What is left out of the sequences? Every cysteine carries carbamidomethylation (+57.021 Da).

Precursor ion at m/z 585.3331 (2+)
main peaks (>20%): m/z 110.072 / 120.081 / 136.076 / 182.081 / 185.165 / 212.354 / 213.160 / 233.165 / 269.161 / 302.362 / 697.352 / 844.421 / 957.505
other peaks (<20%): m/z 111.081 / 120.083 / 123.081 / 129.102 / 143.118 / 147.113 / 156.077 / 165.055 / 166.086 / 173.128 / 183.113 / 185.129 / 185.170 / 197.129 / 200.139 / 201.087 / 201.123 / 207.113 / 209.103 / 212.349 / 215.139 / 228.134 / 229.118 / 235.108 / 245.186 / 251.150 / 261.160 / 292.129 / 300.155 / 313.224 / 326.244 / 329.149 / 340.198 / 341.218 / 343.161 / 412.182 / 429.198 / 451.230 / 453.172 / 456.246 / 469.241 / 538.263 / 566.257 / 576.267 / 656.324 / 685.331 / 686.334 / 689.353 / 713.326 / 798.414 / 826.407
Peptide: LVLFIDEAHL
Assignment confidence: almost certain
Modified residues: none
Chemical formula: C56H88N12O15
Mass error: +2.1 ppm
Explained intensity: 64%
Backbone bonds with an ion: 6 of 9
Peptide ends: one end was not made by the enzyme
Residues the ladder does not order: L1-V2, I5-D6, H9-L10
Annotated peaks: y2 +HL (269.161); y3 +A (340.198); y4 +E (469.241); y6 +ID (697.352); y7 +F (844.421); y8 +L (957.505); b2 +LV (213.160); b3 +L (326.244); y2-H2O (251.150); y4-H2O (451.230); y5-H2O (566.257); y7-H2O (826.407); a2 (185.165); internal-EA (201.087); internal-ID-CO (201.123); internal-AH (209.103); internal-ID (229.118); internal-LF-CO (233.165); internal-LF (261.160); internal-IDEA (429.198); internal-DEAH (453.172); H immonium (110.072); F immonium (120.081)

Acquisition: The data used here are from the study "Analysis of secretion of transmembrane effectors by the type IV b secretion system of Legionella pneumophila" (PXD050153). Sample source (organism): Legionella pneumophila. Proteins were subjected to digestion with trypsin. Measured on Q Exactive (HCD).